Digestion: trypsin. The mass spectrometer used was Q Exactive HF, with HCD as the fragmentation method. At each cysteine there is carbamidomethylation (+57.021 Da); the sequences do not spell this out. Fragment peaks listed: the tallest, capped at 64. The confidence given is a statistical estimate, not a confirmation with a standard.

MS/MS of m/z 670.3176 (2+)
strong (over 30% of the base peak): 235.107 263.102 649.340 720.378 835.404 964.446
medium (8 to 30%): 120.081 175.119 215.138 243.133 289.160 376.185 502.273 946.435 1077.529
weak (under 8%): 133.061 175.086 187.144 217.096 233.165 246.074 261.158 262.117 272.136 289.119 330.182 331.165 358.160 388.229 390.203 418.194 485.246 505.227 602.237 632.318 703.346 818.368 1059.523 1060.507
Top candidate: DFLEDAFNVNR
Assignment confidence: secure
Modifications: none
Calculated monoisotopic mass: 1338.6204 Da
Error: +0.2 ppm
Matched intensity: 96%
Bonds covered: 9 of 10
Observed mass: 1338.621 Da
Residues the ladder does not order: D1-F2
Peak labels: 120.081 = Imm-F; 175.119 = y1; 215.138 = internal LE-CO; 233.165 = internal FL-CO; 235.107 = a2; 243.133 = internal LE; 261.158 = internal FL; 262.117 = internal FN; 263.102 = b2; 272.136 = y2-NH3; 289.160 = y2; 358.160 = internal LED; 376.185 = b3; 388.229 = y3; 390.203 = internal FLE; 485.246 = y4-NH3; 502.273 = y4; 505.227 = b4; 632.318 = y5-NH3; 649.340 = y5; 703.346 = y6-NH3; 720.378 = y6; 835.404 = y7; 946.435 = y8-H2O; 964.446 = y8; 1059.523 = y9-H2O; 1060.507 = y9-NH3; 1077.529 = y9